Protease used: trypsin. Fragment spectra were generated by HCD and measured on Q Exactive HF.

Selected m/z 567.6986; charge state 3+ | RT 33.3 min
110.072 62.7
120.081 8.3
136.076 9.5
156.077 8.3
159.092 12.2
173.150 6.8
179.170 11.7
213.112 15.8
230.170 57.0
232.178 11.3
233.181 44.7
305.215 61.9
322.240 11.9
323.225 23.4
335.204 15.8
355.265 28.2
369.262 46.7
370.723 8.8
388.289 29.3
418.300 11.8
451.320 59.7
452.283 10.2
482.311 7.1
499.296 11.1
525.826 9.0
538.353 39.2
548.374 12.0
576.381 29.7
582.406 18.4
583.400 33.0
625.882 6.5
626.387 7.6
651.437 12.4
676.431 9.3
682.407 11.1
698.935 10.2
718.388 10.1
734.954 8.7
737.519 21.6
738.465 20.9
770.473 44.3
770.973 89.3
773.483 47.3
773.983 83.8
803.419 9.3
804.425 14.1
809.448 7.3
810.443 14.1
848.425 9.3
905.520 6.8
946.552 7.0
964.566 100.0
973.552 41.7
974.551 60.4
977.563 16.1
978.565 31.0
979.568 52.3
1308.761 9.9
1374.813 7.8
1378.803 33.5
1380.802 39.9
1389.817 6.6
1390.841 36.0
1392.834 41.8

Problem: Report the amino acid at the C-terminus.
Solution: Residue: lysine (K).

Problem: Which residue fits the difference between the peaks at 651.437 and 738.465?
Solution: Gap: 87.028 | Match: serine (S) | Residue mass: 87.032

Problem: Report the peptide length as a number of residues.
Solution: Peptide length = 7 residues.

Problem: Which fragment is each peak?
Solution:
y1 +K[TMTpro]	451.320
y2 +S	538.353
y3 +L	651.437
y4 +S	738.465
y6 +PE	964.566
b1 +[TMTpro]-K[TMTpro]	737.519
b1^2	369.262
b3^2 +PE	482.311
b4^2 +S	525.826
b6^2 +LS	625.882
y6-18	946.552
whole tag	305.215
b6^2 13C	626.387

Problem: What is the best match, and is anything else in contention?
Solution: [TMTpro]-K[TMTpro]PESLSK[TMTpro]
Confidence in the match: 0.98

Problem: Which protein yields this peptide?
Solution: Uncharacterized protein C19orf47 (C19orf47, Q8N9M1), residues 343 to 349.

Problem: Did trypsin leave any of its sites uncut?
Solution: The peptide contains none.

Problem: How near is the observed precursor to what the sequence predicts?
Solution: The calculated m/z comes out at 567.6957, for an error of +5.0 ppm.

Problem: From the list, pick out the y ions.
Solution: y1, y2, y3, y4 and y6.